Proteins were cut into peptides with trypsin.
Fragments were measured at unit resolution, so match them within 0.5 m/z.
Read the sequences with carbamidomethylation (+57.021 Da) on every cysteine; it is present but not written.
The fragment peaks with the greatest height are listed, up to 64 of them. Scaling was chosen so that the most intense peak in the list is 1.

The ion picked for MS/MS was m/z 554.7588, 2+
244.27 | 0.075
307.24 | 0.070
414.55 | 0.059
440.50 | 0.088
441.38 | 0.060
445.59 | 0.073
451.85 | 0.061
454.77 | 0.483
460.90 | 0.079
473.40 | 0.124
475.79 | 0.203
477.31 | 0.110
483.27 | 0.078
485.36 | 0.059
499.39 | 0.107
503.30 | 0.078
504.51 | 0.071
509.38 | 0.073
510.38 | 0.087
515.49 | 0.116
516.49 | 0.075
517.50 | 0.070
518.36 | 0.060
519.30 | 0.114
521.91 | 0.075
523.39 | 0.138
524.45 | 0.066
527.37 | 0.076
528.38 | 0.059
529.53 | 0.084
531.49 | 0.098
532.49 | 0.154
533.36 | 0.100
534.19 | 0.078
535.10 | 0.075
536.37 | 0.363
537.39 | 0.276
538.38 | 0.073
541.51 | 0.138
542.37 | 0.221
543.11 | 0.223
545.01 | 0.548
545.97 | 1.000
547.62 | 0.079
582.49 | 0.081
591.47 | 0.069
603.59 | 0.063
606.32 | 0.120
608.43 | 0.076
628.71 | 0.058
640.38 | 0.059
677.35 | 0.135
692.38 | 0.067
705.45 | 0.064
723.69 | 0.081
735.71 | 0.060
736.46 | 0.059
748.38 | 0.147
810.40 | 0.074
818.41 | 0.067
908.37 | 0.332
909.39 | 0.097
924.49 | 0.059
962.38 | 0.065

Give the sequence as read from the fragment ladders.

The precursor at m/z 554.7588, charge 2+, has a neutral mass of 1107.503 Da.

y series, read from the C-terminus, starting from water plus a proton (19.018):
y2 307.24: +288.22 = a gap consistent with C(+57.02) + K/Q
y4 477.31: +170.07 = a gap consistent with A + V, or G + L/I
y5 606.32: +129.01 = E
y6 677.35: +71.03 = A
y7 748.38: +71.03 = A
y8 908.37: +159.99 = C(+57.02)
What remains between the final y ion and the whole peptide (MH+)? 200.14 = a gap consistent with A + E, or L/I + S, or T + V

b-ion series, N-terminus onward, starting at 1.007 (a proton):
b 503.30: +502.29 = a gap, left open
b 962.38: +459.08 = a gap, left open
Whole peptide (MH+, less water) minus the last b ion: 128.12 = K/Q

Across the two ladders, b 962.38 to the complement of y 307.24: 160.10 = C(+57.02)

That gives <gap 200.14>CAAE<gap 170.07>C(K/Q); these steps do not settle the rest.

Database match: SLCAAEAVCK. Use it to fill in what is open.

The gap of 200.14 is SL, calculated 200.116.
The gap of 170.07 is AV, calculated 170.106.
Its calculated mass is 1107.505 Da, and the precursor gives 1107.503.

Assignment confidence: firm, 99%
Marked peaks: y2 (307.24); y8(2+) (454.77); y4 (477.31); b5 (503.30); parent-H2O(2+) (545.97); y5 (606.32); y6 (677.35); y7 (748.38); y8 (908.37); y8 M+1 (909.39); b9 (962.38)